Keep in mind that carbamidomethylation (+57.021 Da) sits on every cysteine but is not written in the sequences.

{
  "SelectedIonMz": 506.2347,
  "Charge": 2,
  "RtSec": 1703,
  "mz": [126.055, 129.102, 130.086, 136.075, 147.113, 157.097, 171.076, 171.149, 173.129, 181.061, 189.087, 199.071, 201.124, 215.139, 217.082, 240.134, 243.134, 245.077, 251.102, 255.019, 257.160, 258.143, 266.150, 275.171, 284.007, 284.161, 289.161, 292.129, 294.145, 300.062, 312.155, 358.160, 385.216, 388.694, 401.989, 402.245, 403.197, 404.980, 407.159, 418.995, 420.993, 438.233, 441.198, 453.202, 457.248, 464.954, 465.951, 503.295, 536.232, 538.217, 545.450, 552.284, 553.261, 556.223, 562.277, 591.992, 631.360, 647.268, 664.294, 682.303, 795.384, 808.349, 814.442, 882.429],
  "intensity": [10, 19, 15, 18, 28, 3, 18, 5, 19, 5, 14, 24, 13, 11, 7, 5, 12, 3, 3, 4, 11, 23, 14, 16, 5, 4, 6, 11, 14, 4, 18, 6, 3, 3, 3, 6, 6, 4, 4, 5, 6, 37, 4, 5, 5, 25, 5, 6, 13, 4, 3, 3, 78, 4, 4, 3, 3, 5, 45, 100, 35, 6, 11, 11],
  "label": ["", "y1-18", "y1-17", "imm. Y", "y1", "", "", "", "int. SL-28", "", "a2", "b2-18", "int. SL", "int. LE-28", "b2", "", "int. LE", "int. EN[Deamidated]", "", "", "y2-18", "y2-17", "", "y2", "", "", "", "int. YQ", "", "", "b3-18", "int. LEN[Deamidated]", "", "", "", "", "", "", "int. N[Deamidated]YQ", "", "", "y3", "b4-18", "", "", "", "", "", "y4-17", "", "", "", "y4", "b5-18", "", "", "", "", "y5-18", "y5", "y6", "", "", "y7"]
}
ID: ESLEN[Deamidated]YQK (prob. 99%)
Modified residues: deamidation on N5
Elemental formula: C43H66N10O18
Theoretical neutral mass: 1010.4557 Da
Error: -0.8 ppm
Intensity explained: 73%
From protein: TERF1-interacting nuclear factor 2 (TINF2, Q9BSI4)
Residues: 408-415
Observed mass: 1010.455 Da

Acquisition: The sample comes from Homo sapiens. The protein sample was treated with trypsin for digestion. The experiment used HCD for fragmentation.